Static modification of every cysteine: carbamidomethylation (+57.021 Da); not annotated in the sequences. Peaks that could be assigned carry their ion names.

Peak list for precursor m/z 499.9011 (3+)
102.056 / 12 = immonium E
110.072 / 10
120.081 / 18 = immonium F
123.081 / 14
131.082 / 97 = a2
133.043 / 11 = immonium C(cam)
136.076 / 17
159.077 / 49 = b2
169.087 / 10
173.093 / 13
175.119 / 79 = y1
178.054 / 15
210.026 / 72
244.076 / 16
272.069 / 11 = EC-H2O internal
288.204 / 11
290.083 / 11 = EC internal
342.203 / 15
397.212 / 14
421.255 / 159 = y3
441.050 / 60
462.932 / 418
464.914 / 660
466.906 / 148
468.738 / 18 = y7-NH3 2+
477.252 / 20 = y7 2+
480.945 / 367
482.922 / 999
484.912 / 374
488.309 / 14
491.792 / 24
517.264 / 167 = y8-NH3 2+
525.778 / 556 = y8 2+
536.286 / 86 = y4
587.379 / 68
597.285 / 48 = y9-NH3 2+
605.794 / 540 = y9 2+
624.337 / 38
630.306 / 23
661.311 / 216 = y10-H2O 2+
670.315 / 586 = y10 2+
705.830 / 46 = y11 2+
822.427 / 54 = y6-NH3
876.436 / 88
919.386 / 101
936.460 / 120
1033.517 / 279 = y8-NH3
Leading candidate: SAECPNFRDFVR [99%]
Elemental formula: C64H96N20O20S
Precursor error: -1.1 ppm
Matched intensity: 45%
Cleavages seen: 8 of 11
Protein's organism: Chlamydomonas reinhardtii
Precursor neutral mass: 1496.681 Da

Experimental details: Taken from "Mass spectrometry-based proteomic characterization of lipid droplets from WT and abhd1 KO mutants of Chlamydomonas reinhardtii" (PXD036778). Taxon: Chlamydomonas reinhardtii. Experimental condition: material: isolated lipid droplets; treatment: nitrogen starvation; genotype: abhd1-2 knockout. Peptides were produced with trypsin as the protease. Measured on Q Exactive HF.